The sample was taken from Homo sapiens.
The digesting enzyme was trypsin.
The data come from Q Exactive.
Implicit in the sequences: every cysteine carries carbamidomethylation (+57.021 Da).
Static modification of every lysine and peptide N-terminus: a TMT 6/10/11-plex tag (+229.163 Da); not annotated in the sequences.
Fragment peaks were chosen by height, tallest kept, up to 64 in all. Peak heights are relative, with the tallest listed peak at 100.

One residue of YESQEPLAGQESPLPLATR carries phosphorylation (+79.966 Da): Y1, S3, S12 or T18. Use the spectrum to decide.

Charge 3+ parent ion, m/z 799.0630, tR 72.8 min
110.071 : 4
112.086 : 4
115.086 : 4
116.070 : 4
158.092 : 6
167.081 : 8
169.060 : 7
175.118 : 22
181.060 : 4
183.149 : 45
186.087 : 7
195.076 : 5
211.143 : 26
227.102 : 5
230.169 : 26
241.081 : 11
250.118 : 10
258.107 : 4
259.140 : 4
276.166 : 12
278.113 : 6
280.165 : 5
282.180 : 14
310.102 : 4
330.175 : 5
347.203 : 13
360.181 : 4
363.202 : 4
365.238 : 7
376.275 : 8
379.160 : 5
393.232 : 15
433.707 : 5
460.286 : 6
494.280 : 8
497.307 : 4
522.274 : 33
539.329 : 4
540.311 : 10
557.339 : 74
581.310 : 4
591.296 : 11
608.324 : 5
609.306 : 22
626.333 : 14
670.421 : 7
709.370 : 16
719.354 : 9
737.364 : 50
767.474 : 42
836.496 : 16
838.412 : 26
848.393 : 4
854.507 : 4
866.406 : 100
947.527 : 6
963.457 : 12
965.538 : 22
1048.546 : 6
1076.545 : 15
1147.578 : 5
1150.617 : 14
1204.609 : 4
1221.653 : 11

Result: site S12, YESQEPLAGQES(ph)PLPLATR. When tested against y3 at 347.203, y5 at 557.339 and y7 at 767.474, the placement at S12 holds and the placement at T18 does not. When tested against b3 at 609.306, b4 at 737.364 and b5 at 866.406, the placement at S12 holds and the placement at S3 does not. S12 accounts for b2 at 522.274, b4 at 737.364 and b5 at 866.406, which Y1 cannot do.

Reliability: confident, 99%
Peaks accounted for: 866.406 -> b5 | 557.339 -> y5 | 737.364 -> b4 | 183.149 -> internal PL-CO | 767.474 -> y7 | 522.274 -> b2 | 838.412 -> a5 | 211.143 -> internal PL | 230.169 -> whole tag | 175.118 -> y1 | 609.306 -> b3 | 965.538 -> y9-H3PO4 | 836.496 -> y8-H3PO4 | 709.370 -> a4 | 1076.545 -> b7 | 393.232 -> b1 | 282.180 -> internal PLA | 1150.617 -> y11-H3PO4 | 347.203 -> y3 | 963.457 -> b6 | 276.166 -> y2 | 591.296 -> b3-H2O | 1221.653 -> y12-H3PO4 | 540.311 -> y5-NH3 | 719.354 -> b4-H2O | 494.280 -> a2 | 186.087 -> internal GQ | 365.238 -> a1 | 670.421 -> y6 | 158.092 -> y1-NH3 | 1048.546 -> a7 | 460.286 -> y4 | 227.102 -> internal EP | 330.175 -> y3-NH3 | 1147.578 -> b8 | 258.107 -> internal QE | 581.310 -> a3 | 539.329 -> y5-H2O | 259.140 -> y2-NH3 | 848.393 -> b5-H2O | 1204.609 -> b9 | 112.086 -> imm. R-NH3